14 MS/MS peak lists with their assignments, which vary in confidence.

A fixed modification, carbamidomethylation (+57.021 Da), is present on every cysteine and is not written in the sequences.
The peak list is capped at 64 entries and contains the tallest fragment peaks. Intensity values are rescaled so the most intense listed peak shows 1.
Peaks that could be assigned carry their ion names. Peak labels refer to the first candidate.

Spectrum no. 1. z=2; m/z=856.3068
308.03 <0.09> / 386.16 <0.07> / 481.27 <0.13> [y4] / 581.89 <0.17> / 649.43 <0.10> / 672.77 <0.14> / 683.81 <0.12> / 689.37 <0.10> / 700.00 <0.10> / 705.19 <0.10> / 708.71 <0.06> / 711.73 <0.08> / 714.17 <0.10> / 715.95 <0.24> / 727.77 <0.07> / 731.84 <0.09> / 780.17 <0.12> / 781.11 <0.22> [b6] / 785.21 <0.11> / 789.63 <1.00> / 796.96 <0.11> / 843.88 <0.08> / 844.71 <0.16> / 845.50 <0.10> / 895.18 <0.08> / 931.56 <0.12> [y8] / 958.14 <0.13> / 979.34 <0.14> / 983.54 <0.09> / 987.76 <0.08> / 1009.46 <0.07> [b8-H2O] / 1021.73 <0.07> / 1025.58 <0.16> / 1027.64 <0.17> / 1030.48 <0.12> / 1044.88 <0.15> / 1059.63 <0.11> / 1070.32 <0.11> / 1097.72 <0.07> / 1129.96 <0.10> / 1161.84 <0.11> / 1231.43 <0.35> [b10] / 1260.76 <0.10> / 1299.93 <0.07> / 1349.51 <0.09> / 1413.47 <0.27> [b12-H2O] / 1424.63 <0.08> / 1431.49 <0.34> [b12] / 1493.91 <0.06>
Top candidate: EPS[Phospho]EEEDMGFSLFD
Confidence in the match: probable, 90%
Formula: C70H99N14O32PS
Bonds covered: 3 of 13
Measured neutral mass: 1710.599 Da

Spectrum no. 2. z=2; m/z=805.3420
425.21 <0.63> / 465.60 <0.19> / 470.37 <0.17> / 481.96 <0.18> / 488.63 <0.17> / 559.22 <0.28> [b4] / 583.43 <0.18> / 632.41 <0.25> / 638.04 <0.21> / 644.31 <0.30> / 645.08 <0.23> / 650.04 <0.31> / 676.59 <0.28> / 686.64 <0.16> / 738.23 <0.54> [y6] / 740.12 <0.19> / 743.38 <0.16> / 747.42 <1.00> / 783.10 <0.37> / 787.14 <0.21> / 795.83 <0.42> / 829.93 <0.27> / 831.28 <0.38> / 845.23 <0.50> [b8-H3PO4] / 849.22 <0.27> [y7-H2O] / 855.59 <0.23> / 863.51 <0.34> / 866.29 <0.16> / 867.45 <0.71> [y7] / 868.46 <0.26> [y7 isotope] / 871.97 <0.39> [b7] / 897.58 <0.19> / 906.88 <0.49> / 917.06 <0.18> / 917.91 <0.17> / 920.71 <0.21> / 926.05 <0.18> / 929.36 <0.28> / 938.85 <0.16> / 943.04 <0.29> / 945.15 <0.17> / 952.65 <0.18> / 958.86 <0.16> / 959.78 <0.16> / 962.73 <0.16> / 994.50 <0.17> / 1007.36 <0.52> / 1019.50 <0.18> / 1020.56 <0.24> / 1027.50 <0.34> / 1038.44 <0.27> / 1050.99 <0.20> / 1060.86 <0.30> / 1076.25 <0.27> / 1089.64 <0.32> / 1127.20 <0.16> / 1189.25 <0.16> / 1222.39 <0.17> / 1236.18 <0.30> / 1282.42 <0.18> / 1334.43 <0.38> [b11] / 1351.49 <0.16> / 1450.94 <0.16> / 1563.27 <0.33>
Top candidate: [Acetyl]-S[Phospho]AYDLAEADYLTR
Confidence in the match: secure, 98%
Formula: C67H101N16O28P
Bonds covered: 4 of 12
Measured neutral mass: 1608.669 Da

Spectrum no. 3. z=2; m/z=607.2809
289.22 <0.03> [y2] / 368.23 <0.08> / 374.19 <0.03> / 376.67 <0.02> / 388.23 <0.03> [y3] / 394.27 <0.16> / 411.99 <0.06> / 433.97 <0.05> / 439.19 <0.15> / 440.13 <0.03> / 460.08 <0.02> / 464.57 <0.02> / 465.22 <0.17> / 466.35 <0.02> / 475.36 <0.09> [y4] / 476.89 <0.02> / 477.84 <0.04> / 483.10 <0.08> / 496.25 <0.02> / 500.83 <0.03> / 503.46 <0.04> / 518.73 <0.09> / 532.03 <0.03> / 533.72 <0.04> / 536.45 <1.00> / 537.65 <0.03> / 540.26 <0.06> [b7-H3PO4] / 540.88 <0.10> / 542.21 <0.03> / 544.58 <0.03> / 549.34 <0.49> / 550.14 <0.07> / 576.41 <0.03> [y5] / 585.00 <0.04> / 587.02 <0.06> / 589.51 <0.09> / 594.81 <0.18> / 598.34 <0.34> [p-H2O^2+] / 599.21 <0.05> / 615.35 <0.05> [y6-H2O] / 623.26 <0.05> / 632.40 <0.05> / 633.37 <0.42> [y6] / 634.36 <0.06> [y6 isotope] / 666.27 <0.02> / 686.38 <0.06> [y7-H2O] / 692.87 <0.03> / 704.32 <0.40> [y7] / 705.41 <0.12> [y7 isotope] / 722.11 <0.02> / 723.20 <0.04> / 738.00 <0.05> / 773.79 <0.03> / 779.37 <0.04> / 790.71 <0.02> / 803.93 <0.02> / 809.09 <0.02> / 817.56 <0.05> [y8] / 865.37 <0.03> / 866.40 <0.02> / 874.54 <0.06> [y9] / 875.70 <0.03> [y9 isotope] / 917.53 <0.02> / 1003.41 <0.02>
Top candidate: T[Phospho]SAGLAGTSVNR
Confidence in the match: uncertain, 60%
Not ruled out: TS[Phospho]AGLAGTSVNR - outside chance, 35%
Measured neutral mass: 1212.547 Da

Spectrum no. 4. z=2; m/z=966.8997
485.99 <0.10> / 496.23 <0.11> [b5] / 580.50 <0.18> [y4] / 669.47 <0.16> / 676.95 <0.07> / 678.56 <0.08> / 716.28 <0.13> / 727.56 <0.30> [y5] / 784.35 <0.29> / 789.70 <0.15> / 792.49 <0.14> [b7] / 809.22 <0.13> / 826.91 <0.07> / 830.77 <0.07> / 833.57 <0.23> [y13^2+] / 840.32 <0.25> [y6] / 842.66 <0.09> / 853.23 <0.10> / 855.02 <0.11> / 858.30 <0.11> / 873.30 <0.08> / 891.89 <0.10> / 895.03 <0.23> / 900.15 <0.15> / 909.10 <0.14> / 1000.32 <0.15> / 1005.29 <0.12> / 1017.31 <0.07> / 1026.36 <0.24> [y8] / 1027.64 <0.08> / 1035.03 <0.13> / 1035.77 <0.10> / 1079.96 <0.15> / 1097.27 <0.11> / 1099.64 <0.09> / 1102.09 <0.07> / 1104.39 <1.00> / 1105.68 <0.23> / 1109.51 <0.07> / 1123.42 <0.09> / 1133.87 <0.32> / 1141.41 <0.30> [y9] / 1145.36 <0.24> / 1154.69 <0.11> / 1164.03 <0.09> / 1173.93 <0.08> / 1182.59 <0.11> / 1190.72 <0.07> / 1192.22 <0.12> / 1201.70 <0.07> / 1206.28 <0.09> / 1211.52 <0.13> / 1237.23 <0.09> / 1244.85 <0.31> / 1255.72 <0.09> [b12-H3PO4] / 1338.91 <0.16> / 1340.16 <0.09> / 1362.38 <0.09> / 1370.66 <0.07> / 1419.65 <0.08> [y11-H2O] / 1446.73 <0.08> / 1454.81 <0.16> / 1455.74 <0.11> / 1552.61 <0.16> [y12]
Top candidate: GPLLDT[Phospho]DDGELM[Oxidation]EEFR
Confidence in the match: secure, 99%
Formula: C78H122N19O34PS
Bonds covered: 8 of 15
Measured neutral mass: 1931.785 Da

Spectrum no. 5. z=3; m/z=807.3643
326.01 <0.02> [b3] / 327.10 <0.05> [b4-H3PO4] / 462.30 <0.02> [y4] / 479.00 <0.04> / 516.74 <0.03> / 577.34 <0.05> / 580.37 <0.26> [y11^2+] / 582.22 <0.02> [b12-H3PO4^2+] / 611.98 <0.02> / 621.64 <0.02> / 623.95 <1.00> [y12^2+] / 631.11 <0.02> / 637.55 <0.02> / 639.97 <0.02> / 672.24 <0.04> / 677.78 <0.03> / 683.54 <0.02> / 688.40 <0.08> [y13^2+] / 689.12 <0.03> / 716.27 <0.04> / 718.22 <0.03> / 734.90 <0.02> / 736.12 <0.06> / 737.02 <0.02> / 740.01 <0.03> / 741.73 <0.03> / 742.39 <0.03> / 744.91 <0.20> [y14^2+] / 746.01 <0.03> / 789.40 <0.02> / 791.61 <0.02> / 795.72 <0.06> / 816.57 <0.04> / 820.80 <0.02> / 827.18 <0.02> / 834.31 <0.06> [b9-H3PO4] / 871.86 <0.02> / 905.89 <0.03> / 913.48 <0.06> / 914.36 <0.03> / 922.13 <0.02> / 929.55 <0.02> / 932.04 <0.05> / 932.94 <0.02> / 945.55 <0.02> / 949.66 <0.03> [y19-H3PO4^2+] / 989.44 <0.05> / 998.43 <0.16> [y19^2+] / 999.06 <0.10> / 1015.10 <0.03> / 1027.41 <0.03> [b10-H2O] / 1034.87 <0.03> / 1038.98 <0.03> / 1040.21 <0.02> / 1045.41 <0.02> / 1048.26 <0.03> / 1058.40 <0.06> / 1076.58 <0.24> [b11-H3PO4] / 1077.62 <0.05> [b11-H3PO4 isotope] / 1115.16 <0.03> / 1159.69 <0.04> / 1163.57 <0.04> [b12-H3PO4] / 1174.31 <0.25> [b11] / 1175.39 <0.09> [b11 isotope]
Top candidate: GT[Phospho]SVGLS[Phospho]GLLESPGPM[Oxidation]ALDSSLR
Confidence in the match: uncertain, 45%
Not ruled out: GTS[Phospho]VGLS[Phospho]GLLESPGPM[Oxidation]ALDSSLR - uncertain, 45%
Measured neutral mass: 2419.071 Da

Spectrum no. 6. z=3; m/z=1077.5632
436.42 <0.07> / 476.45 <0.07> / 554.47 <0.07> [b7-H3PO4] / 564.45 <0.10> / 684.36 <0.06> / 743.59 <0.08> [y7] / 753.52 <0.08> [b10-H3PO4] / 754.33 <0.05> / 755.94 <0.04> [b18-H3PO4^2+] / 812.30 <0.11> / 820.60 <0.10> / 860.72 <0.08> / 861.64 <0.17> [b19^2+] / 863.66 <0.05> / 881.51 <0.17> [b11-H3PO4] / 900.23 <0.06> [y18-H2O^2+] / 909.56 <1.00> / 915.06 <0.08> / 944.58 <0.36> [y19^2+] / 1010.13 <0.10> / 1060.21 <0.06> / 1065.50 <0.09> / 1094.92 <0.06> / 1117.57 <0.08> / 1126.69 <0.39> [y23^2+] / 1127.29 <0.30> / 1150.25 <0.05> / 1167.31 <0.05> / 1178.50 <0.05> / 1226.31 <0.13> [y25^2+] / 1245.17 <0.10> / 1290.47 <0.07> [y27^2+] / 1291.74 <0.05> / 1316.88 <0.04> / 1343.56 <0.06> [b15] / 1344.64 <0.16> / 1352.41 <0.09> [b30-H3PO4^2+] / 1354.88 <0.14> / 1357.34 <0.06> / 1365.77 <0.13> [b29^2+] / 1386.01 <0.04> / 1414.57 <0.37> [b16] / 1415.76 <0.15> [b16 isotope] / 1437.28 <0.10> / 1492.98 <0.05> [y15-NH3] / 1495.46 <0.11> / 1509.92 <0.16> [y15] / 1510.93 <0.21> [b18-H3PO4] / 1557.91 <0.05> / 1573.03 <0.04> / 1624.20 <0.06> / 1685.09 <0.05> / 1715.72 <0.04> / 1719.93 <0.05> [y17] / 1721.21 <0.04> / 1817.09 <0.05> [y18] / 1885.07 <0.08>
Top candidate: AAS[Phospho]VDGAGAAKPPAVAPPLPLDAAALDELAAALR
Confidence in the match: probable, 90%
Formula: C140H233N38O47P
Bonds covered: 9 of 33
Measured neutral mass: 3229.668 Da

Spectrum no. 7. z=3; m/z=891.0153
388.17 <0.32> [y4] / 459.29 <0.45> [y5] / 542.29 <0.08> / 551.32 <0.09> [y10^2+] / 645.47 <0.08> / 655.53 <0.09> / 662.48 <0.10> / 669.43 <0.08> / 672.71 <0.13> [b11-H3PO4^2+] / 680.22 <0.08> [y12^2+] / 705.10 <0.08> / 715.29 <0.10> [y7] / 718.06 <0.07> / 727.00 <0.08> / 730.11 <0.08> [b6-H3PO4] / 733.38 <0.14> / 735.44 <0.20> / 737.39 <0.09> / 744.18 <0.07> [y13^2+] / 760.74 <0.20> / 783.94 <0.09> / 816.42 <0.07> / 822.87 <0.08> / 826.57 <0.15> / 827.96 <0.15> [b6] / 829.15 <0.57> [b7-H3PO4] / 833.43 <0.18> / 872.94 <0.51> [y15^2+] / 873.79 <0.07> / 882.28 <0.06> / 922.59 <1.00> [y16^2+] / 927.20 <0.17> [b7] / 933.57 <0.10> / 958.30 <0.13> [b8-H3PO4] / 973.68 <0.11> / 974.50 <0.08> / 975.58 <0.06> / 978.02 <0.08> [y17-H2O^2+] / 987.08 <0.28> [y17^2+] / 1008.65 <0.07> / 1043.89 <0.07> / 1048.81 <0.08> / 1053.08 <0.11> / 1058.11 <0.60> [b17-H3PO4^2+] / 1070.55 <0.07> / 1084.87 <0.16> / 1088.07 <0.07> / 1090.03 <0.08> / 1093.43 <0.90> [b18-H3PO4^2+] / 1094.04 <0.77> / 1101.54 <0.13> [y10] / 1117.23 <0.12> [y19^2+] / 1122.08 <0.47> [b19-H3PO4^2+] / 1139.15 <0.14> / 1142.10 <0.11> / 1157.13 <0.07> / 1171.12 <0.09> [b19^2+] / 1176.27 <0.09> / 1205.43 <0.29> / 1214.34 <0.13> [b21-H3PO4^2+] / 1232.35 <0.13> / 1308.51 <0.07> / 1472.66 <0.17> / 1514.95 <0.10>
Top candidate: [Acetyl]-S[Phospho]DNEMEVEEQQEQEEQQAGPSK
Confidence in the match: secure, 99%
Formula: C102H160N29O51PS
Bonds covered: 11 of 21
Measured neutral mass: 2670.024 Da

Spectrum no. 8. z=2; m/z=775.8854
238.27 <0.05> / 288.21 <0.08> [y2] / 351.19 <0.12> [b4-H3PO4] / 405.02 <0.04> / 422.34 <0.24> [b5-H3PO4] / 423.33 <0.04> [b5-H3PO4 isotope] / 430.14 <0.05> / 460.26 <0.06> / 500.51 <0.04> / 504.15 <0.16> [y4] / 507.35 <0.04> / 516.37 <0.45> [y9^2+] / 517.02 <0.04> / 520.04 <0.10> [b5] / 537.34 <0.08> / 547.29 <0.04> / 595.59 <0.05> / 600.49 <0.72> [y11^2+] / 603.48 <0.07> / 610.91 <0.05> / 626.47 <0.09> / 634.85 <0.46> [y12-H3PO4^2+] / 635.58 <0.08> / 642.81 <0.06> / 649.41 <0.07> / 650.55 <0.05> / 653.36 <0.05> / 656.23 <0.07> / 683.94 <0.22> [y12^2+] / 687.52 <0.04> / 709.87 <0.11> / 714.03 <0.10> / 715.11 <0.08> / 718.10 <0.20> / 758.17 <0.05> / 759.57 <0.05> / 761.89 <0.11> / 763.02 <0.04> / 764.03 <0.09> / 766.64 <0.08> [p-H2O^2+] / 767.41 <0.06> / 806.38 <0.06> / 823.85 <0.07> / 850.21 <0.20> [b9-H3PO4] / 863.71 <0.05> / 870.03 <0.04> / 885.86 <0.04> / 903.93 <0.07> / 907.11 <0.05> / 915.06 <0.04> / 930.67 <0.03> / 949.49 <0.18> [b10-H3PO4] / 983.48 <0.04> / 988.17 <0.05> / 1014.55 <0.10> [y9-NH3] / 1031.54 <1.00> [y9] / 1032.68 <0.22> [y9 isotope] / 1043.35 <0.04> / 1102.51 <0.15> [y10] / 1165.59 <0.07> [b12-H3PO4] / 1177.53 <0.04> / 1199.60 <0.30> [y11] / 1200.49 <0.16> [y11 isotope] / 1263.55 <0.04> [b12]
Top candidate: ALS[Phospho]PAPALM[Oxidation]VSELR
Confidence in the match: secure, 99%
Formula: C64H112N17O23PS
Bonds covered: 6 of 13
Measured neutral mass: 1549.756 Da

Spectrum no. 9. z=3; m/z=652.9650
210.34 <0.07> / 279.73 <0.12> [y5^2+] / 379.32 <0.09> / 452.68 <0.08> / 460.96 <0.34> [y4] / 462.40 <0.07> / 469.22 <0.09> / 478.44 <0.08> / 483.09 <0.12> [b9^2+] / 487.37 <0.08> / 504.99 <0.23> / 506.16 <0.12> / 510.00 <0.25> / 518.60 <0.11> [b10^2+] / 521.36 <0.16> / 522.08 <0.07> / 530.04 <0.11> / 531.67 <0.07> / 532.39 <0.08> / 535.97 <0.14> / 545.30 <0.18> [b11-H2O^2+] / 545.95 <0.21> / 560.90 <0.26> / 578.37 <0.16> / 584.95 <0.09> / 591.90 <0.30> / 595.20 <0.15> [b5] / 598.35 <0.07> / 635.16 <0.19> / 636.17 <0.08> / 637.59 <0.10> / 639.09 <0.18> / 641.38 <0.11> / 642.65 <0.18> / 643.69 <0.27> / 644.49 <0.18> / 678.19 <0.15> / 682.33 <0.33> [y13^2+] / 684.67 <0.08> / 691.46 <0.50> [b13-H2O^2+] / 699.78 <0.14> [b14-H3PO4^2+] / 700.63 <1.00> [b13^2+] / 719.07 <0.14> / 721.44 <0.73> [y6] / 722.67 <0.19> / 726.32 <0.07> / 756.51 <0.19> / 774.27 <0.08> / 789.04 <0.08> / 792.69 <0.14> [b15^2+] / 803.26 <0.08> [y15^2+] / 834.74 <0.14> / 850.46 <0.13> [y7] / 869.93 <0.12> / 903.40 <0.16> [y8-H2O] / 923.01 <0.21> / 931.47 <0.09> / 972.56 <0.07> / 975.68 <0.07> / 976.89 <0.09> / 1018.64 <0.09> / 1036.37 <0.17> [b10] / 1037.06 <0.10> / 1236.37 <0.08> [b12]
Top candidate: S[Phospho]PSSRPATTAAEYPSAQR
Confidence in the match: favoured, 80%
Not ruled out: SPS[Phospho]SRPATTAAEYPSAQR - outside chance, 15%
Measured neutral mass: 1955.873 Da

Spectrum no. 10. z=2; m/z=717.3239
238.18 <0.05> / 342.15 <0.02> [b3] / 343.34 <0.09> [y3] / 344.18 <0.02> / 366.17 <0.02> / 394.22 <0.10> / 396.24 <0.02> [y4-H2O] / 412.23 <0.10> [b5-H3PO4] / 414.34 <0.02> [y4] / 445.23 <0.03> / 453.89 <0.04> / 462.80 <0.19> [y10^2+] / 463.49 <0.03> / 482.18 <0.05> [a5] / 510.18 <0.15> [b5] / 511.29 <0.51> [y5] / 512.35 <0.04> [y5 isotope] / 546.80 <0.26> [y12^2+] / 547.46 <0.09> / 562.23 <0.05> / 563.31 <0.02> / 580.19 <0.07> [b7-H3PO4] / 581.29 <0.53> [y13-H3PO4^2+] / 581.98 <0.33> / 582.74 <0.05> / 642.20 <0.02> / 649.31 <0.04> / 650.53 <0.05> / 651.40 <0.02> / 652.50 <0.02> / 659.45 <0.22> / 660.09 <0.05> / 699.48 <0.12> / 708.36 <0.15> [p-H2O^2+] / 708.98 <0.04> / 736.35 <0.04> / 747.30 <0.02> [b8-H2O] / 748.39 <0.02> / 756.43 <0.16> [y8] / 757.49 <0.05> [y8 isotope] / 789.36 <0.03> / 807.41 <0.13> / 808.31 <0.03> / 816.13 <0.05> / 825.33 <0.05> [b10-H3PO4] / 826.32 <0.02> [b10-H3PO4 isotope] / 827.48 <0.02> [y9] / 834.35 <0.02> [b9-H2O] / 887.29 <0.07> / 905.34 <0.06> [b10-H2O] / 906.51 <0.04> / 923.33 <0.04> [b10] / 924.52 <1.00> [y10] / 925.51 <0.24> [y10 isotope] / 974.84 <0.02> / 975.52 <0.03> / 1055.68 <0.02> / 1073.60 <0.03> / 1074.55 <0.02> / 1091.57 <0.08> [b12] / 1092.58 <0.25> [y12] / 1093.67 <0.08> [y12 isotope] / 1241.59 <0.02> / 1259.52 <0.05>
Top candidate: SSS[Phospho]PAPASSAPAPAR
Confidence in the match: probable, 90%
Formula: C56H93N18O24P
Bonds covered: 7 of 14
Measured neutral mass: 1432.633 Da

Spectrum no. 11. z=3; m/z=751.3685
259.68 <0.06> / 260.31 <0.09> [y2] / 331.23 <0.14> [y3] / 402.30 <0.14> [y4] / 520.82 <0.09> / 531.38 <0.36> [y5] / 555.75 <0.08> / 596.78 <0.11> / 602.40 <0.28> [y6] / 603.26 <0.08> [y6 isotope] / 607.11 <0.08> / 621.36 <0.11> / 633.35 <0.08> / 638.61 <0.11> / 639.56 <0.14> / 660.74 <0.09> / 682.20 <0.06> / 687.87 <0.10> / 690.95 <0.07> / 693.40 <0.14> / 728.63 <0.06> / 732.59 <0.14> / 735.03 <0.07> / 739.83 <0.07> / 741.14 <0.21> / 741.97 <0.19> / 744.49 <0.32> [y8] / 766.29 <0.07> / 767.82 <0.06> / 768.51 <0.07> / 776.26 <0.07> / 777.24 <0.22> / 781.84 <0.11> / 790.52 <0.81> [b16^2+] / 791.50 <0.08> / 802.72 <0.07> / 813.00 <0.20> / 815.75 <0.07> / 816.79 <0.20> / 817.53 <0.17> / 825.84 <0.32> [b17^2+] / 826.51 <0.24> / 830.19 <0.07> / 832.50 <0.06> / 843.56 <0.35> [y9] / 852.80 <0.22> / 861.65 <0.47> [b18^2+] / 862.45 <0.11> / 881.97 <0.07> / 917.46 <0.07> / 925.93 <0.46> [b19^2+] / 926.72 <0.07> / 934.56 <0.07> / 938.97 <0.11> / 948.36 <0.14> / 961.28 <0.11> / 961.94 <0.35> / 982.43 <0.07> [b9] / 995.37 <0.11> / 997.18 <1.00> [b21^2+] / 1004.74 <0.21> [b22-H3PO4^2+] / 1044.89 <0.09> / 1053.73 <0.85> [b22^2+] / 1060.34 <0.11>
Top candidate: SGSREQS[Phospho]VAGVAEAVAAAEAALK
Confidence in the match: uncertain, 40%
Not ruled out: SGS[Phospho]REQSVAGVAEAVAAAEAALK - outside chance, 30%; S[Phospho]GSREQSVAGVAEAVAAAEAALK - outside chance, 25%
Measured neutral mass: 2251.084 Da

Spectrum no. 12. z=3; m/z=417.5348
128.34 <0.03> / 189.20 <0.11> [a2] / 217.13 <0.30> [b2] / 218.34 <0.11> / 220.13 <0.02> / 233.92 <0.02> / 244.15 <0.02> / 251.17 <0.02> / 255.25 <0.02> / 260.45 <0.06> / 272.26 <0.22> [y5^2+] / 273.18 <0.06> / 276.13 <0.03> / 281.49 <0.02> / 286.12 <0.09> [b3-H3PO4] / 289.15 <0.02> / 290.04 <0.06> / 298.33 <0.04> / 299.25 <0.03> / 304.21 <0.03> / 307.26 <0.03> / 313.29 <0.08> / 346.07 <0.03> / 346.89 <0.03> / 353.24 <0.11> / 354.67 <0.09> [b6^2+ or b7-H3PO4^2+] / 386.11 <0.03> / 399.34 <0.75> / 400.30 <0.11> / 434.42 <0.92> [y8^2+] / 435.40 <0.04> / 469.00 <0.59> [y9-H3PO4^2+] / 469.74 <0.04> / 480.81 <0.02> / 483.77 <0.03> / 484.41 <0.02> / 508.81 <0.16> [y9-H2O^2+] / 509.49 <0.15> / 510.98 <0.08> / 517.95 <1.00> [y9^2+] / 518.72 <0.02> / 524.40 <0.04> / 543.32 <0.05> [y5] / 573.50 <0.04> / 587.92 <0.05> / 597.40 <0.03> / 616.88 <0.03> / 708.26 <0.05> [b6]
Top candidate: SES[Phospho]PARPSALR
Confidence in the match: probable, 90%
Formula: C48H84N17O20P
Bonds covered: 3 of 10
Measured neutral mass: 1249.583 Da

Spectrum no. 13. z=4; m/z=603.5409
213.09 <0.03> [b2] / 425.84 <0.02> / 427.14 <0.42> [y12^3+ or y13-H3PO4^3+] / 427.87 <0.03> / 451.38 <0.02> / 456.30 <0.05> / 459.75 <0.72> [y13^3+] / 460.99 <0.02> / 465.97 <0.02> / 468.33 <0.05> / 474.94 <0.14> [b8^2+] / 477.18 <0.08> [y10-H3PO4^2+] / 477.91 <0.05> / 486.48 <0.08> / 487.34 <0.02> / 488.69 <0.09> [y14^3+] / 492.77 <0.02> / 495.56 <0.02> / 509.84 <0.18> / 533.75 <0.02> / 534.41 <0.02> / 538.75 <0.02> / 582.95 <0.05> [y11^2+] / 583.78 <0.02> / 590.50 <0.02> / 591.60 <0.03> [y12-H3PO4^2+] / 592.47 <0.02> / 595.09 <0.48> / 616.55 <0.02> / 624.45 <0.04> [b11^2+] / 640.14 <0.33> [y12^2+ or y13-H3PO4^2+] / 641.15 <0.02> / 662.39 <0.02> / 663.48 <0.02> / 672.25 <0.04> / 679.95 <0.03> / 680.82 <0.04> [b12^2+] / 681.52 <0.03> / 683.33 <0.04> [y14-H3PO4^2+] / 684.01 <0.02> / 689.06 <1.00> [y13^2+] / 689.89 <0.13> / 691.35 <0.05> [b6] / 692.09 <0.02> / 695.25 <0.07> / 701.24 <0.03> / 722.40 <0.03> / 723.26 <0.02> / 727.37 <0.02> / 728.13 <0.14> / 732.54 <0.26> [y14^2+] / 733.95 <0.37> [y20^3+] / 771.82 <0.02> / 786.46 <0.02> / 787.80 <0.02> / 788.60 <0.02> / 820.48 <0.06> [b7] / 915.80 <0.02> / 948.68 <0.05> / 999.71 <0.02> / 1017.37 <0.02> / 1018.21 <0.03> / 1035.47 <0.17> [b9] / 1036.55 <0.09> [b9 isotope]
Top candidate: VLVHIEEQSPDIGQGVHGMGT[Phospho]K
Confidence in the match: probable, 90%
Formula: C100H164N29O36PS
Bonds covered: 7 of 21
Measured neutral mass: 2410.134 Da

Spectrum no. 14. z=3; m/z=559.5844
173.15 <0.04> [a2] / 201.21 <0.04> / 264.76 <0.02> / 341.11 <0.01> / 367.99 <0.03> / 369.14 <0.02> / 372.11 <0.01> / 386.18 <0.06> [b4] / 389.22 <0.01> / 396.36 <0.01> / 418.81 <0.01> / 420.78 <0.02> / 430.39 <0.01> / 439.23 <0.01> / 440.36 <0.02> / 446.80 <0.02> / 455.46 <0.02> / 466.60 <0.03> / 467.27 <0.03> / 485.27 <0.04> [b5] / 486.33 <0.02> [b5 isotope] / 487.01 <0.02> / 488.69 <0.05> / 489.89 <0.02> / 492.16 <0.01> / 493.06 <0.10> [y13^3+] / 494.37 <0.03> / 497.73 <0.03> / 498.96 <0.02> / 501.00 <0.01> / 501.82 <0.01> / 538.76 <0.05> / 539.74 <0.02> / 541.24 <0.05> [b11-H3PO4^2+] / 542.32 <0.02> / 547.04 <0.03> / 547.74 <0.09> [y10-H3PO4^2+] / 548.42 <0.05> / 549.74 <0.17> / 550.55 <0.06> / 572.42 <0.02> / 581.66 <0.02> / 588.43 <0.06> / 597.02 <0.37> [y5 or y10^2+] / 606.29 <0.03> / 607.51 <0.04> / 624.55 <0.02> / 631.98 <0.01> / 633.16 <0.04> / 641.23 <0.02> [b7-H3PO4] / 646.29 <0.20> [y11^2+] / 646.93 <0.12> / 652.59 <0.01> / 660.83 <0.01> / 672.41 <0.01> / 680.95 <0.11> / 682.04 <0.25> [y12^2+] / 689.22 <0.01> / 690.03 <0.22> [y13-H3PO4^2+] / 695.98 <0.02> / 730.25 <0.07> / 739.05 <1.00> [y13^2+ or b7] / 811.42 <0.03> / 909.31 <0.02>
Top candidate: SLNAVSS[Phospho]FGHVAS[Phospho]LK
Confidence in the match: uncertain, 50%
Not ruled out: SLNAVS[Phospho]SFGHVAS[Phospho]LK - uncertain, 40%; SLNAVS[Phospho]S[Phospho]FGHVASLK - outside chance, 10%
Measured neutral mass: 1675.731 Da

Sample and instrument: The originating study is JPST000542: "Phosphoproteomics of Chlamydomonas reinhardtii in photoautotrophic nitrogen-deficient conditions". The study asks which phosphorylation events depend on the kinase TAR1 in Chlamydomonas reinhardtii under photoautotrophic nitrogen-deficient conditions with air containing 5% CO2. Wild type, the tar1-1 mutant and a third line (C1, probably a complemented line) were sampled at 0, 0.5 and 6 h, with four replicates each, for phosphoproteomics. Proteolysis: trypsin. The spectra were recorded on LTQ Orbitrap. Fragment tolerance: 0.5 m/z.